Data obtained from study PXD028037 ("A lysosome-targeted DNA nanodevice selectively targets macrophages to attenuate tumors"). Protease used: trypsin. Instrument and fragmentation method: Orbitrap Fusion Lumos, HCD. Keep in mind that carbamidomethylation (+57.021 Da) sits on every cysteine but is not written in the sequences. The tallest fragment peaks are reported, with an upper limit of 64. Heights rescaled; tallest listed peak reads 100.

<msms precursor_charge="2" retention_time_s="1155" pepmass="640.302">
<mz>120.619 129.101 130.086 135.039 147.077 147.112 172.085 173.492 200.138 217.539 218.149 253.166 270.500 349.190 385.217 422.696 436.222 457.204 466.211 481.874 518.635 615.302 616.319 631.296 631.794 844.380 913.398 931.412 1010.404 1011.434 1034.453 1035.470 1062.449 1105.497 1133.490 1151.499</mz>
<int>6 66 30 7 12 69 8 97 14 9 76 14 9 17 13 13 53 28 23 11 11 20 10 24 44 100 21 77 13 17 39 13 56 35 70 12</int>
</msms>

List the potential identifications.
LRDTENDSMAK, 0.99

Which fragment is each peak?
* 844.38 = b(7)+
* 931.41 = b(8)+
* 218.15 = y(2)+
* 1133.49 = b(10)+
* 147.11 = y(1)+
* 129.10 = y(1)-H2O+
* 1062.45 = b(9)+
* 436.22 = y(4)+
* 631.79 = precursor-NH3++
* 1034.45 = a(9)+
* 1105.50 = a(10)+
* 130.09 = y(1)-NH3+
* 457.20 = b(8)-H2O++
* 631.30 = precursor-H2O++
* 466.21 = b(8)++
* 913.40 = b(8)-H2O+
* 615.30 = b(5)+
* 349.19 = y(3)+
* 253.17 = b(2)-NH3+
* 200.14 = y(2)-H2O+
* 385.22 = b(3)+
* 422.70 = b(7)++
* 1010.40 = y(9)+

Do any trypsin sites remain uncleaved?
Cleavage was missed after R2, for a total of 1.

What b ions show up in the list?
b3, b5, b7, b8, b9 and b10.

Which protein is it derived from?
Formin-like protein 1 (Fmnl1, Q9JL26), residues 414 to 424.